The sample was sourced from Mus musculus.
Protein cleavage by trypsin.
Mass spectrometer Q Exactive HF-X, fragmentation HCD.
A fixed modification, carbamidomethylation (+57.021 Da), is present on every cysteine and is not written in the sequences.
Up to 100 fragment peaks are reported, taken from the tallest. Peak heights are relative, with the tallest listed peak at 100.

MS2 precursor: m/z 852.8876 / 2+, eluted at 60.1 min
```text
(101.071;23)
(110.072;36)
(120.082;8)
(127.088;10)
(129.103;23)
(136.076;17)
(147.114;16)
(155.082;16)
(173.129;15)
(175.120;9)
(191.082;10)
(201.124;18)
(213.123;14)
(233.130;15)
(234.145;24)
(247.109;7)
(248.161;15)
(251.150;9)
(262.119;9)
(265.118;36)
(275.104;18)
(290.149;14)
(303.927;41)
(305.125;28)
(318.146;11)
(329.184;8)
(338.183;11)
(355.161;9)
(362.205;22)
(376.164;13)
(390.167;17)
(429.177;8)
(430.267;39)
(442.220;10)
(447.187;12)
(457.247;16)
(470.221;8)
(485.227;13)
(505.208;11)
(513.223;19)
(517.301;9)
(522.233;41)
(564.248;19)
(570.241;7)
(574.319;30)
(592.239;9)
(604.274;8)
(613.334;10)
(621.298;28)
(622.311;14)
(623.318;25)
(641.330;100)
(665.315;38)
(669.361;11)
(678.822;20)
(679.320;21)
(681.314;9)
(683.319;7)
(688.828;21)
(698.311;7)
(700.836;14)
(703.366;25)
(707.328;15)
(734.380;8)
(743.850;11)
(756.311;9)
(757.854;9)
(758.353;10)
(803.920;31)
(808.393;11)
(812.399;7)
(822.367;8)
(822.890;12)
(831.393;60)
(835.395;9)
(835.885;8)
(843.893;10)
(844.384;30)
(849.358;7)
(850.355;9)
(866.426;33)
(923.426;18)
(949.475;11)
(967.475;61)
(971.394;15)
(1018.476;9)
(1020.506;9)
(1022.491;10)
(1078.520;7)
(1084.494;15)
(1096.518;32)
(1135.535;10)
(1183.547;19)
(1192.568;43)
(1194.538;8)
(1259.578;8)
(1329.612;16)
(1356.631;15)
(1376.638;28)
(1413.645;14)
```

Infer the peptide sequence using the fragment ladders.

In neutral form, the 2+ precursor at m/z 852.8876 has a mass of 1703.761 Da.

The y ladder begins at 19.018 (water plus a proton) and is read from the C-terminus:
y1 147.114: +128.096 = K
y2 248.161: +101.047 = T
y3 362.205: +114.044 = N
y4 522.233: +160.028 = C(+57.02)
y5 621.298: +99.065 = V
y6 734.380: +113.082 = L/I
y8 949.475: +215.095 = a gap consistent with N + T, or Q + S
y9 1020.506: +71.031 = A
y10 1135.535: +115.029 = D
y11 1192.568: +57.033 = G
y12 1329.612: +137.044 = H
The last y ion falls 375.16 short of MH+, which corresponds to residues not identified by this step

b series, read from the N-terminus, beginning at a proton (1.007):
b1 191.082: +190.075 = F with the terminal +43.01
b2 305.125: +114.043 = N
b3 376.164: +71.039 = A
b4 513.223: +137.059 = H
b5 570.241: +57.018 = G
b ion 756.311: +186.070 = a gap consistent with W, or A + D, or E + G
b ion 971.394: +215.083 = a gap consistent with N + T, or Q + S
b ion 1084.494: +113.100 = L/I
b ion 1183.547: +99.053 = V

Partial sequence: (carb)-FNAHGDA[215.083 Da]LVCNTK. Any L could be I.

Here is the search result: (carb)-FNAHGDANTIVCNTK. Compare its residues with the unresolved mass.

Gap 215.083 -> NT (215.091)
Whole peptide: calculated 1703.769 Da, measured 1703.761.

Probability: 85%
Peak annotations: y1 = 147.114, y2 = 248.161, y3 = 362.205, y4 = 522.233, y5 = 621.298, y6 = 734.380, y8 = 949.475, y9 = 1020.506, y10 = 1135.535, y11 = 1192.568, y12 = 1329.612, y12++ = 665.315, y13++ = 700.836, y14++ = 757.854, b1 = 191.082, b2 = 305.125, b3 = 376.164, b4 = 513.223, b5 = 570.241, b7 = 756.311, b9 = 971.394, b10 = 1084.494, b11 = 1183.547, y1-H2O = 129.103, y4-NH3 = 505.208, y5-NH3 = 604.274, a4 = 485.227, precursor-H2O++ = 843.893, precursor-NH3++ = 844.384, int. NTI = 329.184, imm(H) = 110.072, imm(F) = 120.082, y14++ M+1 = 758.353